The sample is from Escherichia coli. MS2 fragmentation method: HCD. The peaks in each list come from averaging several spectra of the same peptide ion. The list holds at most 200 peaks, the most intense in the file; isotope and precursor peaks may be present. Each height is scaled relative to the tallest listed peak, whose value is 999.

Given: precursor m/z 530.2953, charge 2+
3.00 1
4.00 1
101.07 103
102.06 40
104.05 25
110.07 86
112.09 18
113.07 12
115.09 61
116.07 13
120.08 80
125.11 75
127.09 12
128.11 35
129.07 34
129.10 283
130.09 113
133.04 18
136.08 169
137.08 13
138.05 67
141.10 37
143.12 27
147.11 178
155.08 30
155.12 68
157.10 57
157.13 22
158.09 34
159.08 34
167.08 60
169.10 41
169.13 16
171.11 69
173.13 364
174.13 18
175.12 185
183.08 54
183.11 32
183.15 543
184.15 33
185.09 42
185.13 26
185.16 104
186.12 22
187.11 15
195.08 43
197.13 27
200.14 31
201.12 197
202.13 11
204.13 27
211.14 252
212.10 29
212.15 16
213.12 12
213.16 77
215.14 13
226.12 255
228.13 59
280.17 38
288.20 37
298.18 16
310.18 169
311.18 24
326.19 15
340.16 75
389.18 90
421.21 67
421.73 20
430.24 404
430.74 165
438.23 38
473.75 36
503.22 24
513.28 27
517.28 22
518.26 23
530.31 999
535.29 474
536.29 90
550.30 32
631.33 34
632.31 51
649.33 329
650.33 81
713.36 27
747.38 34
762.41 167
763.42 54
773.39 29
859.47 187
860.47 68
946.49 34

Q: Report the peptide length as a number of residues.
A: The peptide is 9 residues long.

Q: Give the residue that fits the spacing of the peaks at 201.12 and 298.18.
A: Measured gap 97.06 versus residue mass 97.05: a match to proline (P).

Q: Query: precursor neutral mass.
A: With 1.00728 as the proton mass, (m/z − 1.00728) × 2 = 1058.576 Da.

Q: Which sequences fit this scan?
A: LSPLNPQYK
Estimated probability: 99%

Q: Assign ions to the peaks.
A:
* 147.11 = y1
* 310.18 = y2
* 438.23 = y3
* 535.29 = y4
* 649.33 = y5
* 762.41 = y6
* 859.47 = y7
* 430.24 = y7²⁺
* 946.49 = y8
* 473.75 = y8²⁺
* 201.12 = b2
* 298.18 = b3
* 129.10 = y1-H2O
* 130.09 = y1-NH3
* 421.21 = y3-NH3
* 517.28 = y4-H2O
* 518.26 = y4-NH3
* 632.31 = y5-NH3
* 421.73 = y7-NH3²⁺
* 183.11 = b2-H2O
* 280.17 = b3-H2O
* 173.13 = a2
* 157.10 = SP-CO internal
* 167.08 = SP-H2O internal
* 183.15 = PL-CO internal
* 185.09 = SP internal
* 200.14 = LN-CO internal
* 211.14 = PL internal
* 212.10 = NP internal
* 226.12 = PQ internal
* 228.13 = LN internal
* 340.16 = NPQ internal
* 389.18 = PQY internal
* 503.22 = NPQY internal
* 550.30 = PLNPQ internal
* 713.36 = PLNPQY internal
* 101.07 = imm. Q
* 136.08 = imm. Y
* 137.08 = imm. Y isotope
* 174.13 = a2 isotope
* 184.15 = PL-CO internal isotope
* 202.13 = b2 isotope
* 212.15 = PL internal isotope
* 311.18 = y2 isotope
* 430.74 = y7²⁺ isotope
* 536.29 = y4 isotope
* 650.33 = y5 isotope
* 763.42 = y6 isotope
* 860.47 = y7 isotope

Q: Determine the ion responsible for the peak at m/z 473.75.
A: m/z 473.75: y8²⁺, the last 8 residues (SPLNPQYK), charge 2+.

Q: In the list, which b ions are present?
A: b2 and b3.